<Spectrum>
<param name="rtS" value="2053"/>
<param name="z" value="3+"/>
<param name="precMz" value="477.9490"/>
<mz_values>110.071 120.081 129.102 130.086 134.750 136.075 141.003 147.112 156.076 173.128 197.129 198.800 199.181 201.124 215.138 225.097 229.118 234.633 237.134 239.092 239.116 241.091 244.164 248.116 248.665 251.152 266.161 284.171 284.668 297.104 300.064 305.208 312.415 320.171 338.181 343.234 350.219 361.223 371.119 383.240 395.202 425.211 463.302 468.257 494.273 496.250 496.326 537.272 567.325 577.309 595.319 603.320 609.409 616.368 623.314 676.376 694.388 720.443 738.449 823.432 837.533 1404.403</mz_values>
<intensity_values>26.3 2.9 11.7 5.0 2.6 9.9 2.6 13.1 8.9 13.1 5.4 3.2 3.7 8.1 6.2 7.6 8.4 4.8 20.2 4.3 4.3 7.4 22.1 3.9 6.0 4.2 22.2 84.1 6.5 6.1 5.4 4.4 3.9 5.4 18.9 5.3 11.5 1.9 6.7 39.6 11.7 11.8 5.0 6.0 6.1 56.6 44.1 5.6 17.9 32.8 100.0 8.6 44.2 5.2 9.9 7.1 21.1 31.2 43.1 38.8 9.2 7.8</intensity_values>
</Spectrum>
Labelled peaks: y1 (147.112), y2 (284.171), y3 (383.240), y4 (496.326), y4++ (248.665), y5 (609.409), y5++ (305.208), y6 (738.449), y7 (837.533), y11++ (616.368), b2 (201.124), b3 (338.181), b4 (425.211), b5 (496.250), b6 (595.319), b7 (694.388), b8 (823.432), y1-H2O (129.102), y1-NH3 (130.086), y2-H2O (266.161), y6-H2O (720.443), b3-H2O (320.171), b6-H2O (577.309), b7-H2O (676.376), a2 (173.128), a5 (468.257), a6 (567.325), internal-HS (225.097), internal-VE (229.118), internal-VH (237.134), internal-LH (251.152), internal-IVH (350.219), internal-HSAV (395.202), internal-IIVH (463.302), Imm-H (110.071)
Rank 1: SLHSAVVEIIVHK
Confidence: secure
Observed mass: 1430.825 Da
Termini: one end was not made by the enzyme
Residues whose order the peaks leave open: S1-L2

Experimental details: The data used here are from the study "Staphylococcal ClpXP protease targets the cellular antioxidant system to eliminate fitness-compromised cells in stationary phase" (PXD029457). Source species: Staphylococcus aureus. The study asks how Staphylococcus aureus maintains population fitness in stationary phase after growth with excess glucose, proposing that acetate-induced protein damage triggers ClpXP-dependent cell death by degrading antioxidant capacity. Proteomes of a clpP mutant and wild type were compared in stationary phase, with three biological replicates per group. enzyme=trypsin. Instrument = Orbitrap Fusion Lumos.